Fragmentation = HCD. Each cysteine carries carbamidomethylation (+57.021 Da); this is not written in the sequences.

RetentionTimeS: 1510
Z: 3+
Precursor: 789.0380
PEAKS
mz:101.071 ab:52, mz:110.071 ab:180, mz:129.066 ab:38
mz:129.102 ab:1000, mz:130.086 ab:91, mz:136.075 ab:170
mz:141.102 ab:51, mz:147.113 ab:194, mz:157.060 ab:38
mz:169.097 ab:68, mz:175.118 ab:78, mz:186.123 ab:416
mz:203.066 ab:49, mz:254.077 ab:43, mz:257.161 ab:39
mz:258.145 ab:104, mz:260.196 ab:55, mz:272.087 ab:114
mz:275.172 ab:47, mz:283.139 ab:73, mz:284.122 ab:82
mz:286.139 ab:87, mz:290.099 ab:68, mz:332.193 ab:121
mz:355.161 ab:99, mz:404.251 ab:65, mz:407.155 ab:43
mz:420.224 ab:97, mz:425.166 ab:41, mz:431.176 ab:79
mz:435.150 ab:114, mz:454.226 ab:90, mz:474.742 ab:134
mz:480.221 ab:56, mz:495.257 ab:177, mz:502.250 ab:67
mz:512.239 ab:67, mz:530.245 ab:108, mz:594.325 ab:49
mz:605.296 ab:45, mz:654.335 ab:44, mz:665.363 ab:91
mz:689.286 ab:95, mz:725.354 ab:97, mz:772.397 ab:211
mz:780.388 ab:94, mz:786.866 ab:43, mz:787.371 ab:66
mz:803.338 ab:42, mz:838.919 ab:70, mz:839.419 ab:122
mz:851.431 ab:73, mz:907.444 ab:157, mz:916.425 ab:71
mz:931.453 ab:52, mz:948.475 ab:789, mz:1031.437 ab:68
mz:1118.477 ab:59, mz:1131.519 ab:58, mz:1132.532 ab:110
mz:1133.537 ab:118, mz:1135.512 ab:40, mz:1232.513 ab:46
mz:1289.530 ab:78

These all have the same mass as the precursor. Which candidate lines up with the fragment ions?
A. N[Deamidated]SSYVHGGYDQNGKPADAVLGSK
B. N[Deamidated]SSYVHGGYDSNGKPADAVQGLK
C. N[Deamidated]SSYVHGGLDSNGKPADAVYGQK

Answer: C

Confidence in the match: 99%
Ions assigned: [(101.071, "imm(Q)"), (110.071, "imm(H)"), (129.102, "y1-18"), (130.086, "y1-17"), (136.075, "imm(Y)"), (141.102, "int. PA-28"), (147.113, "y1"), (169.097, "int. PA"), (186.123, "int. GK"), (203.066, "b2"), (257.161, "y2-18"), (258.145, "y2-17"), (272.087, "b3-18"), (275.172, "y2"), (284.122, "int. PAD"), (286.139, "int. GLD"), (290.099, "b3"), (332.193, "y3"), (355.161, "int. PADA"), (435.150, "b4-18"), (474.742, "y9^2"), (495.257, "y4"), (594.325, "y5"), (665.363, "y6"), (689.286, "b6"), (725.354, "y14^2"), (780.388, "y7"), (803.338, "b8"), (838.919, "y17^2"), (839.419, "y17^2 M+1"), (851.431, "y8"), (907.444, "y18^2"), (916.425, "b9"), (931.453, "y9-17"), (948.475, "y9"), (1031.437, "b10"), (1118.477, "b11"), (1232.513, "b12"), (1289.530, "b13")]